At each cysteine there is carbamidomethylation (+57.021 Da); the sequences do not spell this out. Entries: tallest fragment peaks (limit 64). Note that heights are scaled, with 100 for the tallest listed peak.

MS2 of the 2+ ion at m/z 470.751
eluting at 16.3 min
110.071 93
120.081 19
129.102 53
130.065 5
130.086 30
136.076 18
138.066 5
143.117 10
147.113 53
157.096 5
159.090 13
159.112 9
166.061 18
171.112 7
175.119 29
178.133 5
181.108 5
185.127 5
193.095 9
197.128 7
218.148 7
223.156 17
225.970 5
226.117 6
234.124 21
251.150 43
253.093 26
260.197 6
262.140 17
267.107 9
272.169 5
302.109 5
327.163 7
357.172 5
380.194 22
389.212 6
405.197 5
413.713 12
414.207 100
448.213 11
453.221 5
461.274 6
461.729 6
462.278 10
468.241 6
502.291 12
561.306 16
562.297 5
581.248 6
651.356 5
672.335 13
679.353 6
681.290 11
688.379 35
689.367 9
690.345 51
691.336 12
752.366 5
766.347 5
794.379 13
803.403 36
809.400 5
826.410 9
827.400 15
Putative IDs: {"LHELWDK": "90%"}
Modified residues: none; Molecular formula: C44H65N11O12; Intensity explained: 57%; Observed mass: 939.487 Da
Fragment assignments:
147.113 y1
262.140 y2
448.213 y3
561.306 y4
690.345 y5
827.400 y6
414.207 y6++
251.150 b2
380.194 b3
679.353 b5
794.379 b6
129.102 y1-H2O
130.086 y1-NH3
672.335 y5-H2O
809.400 y6-H2O
405.197 y6-H2O++
223.156 a2
651.356 a5
267.107 internal-HE
110.071 imm H
159.090 imm W
Looks chimeric with: HDWIVDR, 2+, precursor 470.73. Ions: y1 175.119, b2 253.093, y3 389.212, y5 688.379, b6 766.347, y6 803.403

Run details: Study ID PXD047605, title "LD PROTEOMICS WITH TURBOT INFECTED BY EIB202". The origin of the sample is Scophthalmus maximus. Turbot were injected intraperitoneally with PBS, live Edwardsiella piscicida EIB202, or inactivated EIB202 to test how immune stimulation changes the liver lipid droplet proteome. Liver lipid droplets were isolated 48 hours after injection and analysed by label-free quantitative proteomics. Recorded for this sample: material: liver lipid droplets; time: 48 hours post-injection; treatment: PBS injection (control). enzyme=trypsin. Tandem mass spectra were obtained on Q Exactive HF by means of HCD fragmentation.